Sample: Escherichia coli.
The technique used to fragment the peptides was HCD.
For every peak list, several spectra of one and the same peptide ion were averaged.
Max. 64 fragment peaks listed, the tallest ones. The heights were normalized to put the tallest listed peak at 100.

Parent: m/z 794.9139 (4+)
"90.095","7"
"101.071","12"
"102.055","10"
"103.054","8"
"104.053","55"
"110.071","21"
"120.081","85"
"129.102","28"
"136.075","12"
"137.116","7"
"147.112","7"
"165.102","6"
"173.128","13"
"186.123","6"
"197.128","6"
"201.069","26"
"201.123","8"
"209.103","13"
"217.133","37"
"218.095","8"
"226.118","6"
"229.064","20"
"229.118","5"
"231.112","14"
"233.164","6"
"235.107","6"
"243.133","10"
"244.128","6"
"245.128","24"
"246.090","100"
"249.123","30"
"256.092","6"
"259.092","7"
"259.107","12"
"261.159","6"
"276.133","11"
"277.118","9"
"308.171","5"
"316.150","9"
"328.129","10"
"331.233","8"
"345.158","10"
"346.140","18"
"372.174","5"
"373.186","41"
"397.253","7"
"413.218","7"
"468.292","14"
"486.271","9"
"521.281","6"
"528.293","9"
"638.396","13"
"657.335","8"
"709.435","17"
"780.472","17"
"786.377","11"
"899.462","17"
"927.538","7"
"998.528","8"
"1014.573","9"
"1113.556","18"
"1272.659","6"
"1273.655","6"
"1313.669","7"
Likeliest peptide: MNVPFQLADSALDKLF(deam)LEESFAAGLHALK
Confidence in the match: fairly high, 90%
Not ruled out: none found
Mods: deamidation on F16; Molecular formula: C146H226N34O43S; Calculated monoisotopic mass: 3175.6264 Da; From protein: Phosphoserine aminotransferase (serC, P23721); Protein positions: 298-326; Organism: Escherichia coli
Ions assigned: Imm-Q at 101.071, Imm-E at 102.055, Imm-M at 104.053, Imm-H at 110.071, Imm-F at 120.081, y1-H2O at 129.102, y1 at 147.112, VP internal at 197.128, LD-CO internal at 201.123, HA internal at 209.103, PF-CO internal at 217.133, a2 at 218.095, b2-NH3 at 229.064, LD internal at 229.118, SF internal at 235.107, LE internal at 243.133, DK internal at 244.128, PF internal at 245.128, b2 at 246.090, EE internal at 259.092, FQ internal at 276.133, GLH internal at 308.171, b3-NH3 at 328.129, y3 at 331.233, b3 at 345.158, LEE internal at 372.174, PFQ internal at 373.186, y4 at 468.292, PFQL internal at 486.271, y6 at 638.396, y7 at 709.435, y8 at 780.472, y9 at 927.538, y10 at 1014.573, y12 at 1272.659, y12+i at 1273.655